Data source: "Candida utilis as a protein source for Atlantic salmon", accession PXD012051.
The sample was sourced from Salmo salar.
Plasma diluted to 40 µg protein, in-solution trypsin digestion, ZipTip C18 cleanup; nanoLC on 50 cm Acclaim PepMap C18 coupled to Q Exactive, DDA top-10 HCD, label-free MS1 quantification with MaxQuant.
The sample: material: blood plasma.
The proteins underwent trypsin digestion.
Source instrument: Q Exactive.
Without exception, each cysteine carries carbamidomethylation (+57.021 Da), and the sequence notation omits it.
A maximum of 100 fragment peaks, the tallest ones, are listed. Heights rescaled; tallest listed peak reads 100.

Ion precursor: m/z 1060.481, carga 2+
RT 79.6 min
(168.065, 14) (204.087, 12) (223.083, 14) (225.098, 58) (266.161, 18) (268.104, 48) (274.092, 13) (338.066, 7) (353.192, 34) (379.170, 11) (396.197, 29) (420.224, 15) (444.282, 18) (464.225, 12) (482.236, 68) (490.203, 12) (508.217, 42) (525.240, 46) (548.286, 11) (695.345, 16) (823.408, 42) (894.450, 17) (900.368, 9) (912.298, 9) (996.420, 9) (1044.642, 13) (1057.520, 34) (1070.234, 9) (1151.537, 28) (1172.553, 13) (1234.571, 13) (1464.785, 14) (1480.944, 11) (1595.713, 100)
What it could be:
1. (carb)-SHKEPYYDYAGAFQCLK [85%]
2. anything else [15%]
Bond coverage: 10 of 16
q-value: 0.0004
Observed mass: 2118.947 Da
Order taken from the database: S1-H2, P5-Y7, G11-A12, C15-K17
Peak identities:
m/z 266.161: HK internal
m/z 268.104: b2
m/z 379.170: b3-NH3
m/z 396.197: b3
m/z 420.224: y3
m/z 508.217: b4-NH3
m/z 525.240: b4
m/z 548.286: y4
m/z 695.345: y5
m/z 823.408: y7
m/z 894.450: y8
m/z 1057.520: y9
m/z 1172.553: y10
m/z 1595.713: y13